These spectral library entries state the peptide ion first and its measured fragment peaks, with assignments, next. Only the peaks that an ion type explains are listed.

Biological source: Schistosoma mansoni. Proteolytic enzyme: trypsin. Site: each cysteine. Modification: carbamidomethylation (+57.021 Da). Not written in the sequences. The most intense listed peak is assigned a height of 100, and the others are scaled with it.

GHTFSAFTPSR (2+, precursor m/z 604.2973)
110.0712,75 "Imm-H"
120.0806,52 "Imm-F"
167.0926,30 "a2+"
175.1189,66 "y1+"
195.0877,100 "b2+"
278.1244,13 "b3-H2O+"
296.1341,16 "b3+"
342.1754,23 "y3-NH3+"
359.2033,14 "y3+"
678.3556,9 "y6+"
765.3904,25 "y7+"
912.4588,32 "y8+"
995.4864,12 "y9-H2O+"
1013.5006,39 "y9+"
Posterior probability: 0.99

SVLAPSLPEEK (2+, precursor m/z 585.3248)
84.0448,12 "Imm-E-H2O"
84.0810,23 "Imm-K-NH3"
86.0965,100 "Imm-L/I"
102.0551,9 "Imm-E"
129.1022,25 "y1-H2O+"
130.0862,9 "y1-NH3+"
147.1127,11 "y1+"
159.1125,23 "a2+"
187.1075,21 "b2+"
258.1437,6 "y2-H2O+"
276.1549,5 "y2+"
280.1642,4 "int(PSL-H2O)"
298.1758,4 "int(PSL)"
300.1917,11 "b3+"
356.1441,6 "int(PEE)"
502.2501,24 "y4+"
615.3381,5 "y5+"
702.3653,6 "y6+"
799.4194,21 "y7+"
870.4520,3 "y8+"
Posterior probability: 0.99